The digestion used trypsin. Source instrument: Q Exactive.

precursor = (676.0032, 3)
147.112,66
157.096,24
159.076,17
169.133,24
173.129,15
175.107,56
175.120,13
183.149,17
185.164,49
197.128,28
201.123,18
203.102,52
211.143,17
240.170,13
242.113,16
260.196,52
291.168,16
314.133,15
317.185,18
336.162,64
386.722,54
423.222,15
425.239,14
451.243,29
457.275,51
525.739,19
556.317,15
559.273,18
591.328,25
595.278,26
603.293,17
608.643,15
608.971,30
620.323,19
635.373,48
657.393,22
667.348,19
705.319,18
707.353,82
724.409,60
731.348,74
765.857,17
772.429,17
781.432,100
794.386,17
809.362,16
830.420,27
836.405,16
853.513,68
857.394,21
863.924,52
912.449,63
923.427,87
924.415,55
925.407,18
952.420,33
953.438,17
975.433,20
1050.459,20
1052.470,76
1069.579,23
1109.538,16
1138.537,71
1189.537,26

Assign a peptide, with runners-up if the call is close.
TTPPVEVLHESESSGSEIK
Confidence: 0.99

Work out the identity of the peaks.
y9 = 923.43, y7 = 707.35, y10 = 1052.47, y1 = 147.11, y17²⁺ = 912.45, a2 = 175.11, b2 = 203.10, y16²⁺ = 863.92, y2 = 260.20, PPVEVL internal = 635.37, y11 = 1189.54, y6 = 620.32, y14²⁺ = 765.86, y6-NH3 = 603.29, PPVE internal = 423.22, PVEV internal = 425.24

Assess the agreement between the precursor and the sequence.
From the calculated m/z, 676.0040, an error of -1.2 ppm follows.

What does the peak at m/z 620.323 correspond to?
What appears at m/z 620.323 is y6, namely the last 6 residues (SGSEIK), charge 1+.

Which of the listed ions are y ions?
y1, y2, y6, y7, y9, y10, y11, y14, y16 and y17.

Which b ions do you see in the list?
b2.